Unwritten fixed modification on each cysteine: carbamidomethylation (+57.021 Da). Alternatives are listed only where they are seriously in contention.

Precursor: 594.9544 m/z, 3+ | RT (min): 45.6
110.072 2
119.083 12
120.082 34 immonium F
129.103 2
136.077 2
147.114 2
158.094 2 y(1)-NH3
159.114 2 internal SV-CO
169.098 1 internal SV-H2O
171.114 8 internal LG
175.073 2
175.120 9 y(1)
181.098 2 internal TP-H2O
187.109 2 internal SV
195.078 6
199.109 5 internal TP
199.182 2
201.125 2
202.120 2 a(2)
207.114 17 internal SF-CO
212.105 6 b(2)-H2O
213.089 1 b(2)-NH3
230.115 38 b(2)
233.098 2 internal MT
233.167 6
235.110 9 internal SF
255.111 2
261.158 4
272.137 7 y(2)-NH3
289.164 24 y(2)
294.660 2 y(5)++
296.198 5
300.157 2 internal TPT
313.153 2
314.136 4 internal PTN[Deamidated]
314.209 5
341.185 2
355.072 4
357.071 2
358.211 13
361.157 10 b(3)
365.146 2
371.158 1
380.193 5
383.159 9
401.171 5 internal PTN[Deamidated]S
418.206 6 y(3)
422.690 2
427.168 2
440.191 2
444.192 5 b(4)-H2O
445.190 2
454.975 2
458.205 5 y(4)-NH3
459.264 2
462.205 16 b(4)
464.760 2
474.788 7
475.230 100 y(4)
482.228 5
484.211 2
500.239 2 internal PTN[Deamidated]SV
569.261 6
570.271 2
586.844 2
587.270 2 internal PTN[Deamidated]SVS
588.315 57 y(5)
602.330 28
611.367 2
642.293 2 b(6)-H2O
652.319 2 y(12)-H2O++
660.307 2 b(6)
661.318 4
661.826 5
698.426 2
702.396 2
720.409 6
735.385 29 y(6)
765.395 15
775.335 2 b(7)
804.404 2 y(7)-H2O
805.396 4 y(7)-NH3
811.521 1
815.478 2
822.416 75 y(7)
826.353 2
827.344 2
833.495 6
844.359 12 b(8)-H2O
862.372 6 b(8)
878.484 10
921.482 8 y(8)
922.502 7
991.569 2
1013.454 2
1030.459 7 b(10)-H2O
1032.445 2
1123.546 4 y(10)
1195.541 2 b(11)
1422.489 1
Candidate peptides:
  TQMTPTN[Deamidated]SVSFLGENR: 99%
Mods: deamidation on N7 | Molecular formula: C74H119N21O28S | Precursor error: +8.9 ppm | Share of listed intensity explained: 70% | Bonds covered: 13 of 15 | Protein: Aprataxin and PNK-like factor (APLF, Q8IW19) | Protein positions: 155-170 | Taxon: Homo sapiens | Order taken from the database: T1-Q2, P5-T6

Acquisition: Derived from Homo sapiens. Protein digestion was performed with trypsin. Frag. method: HCD.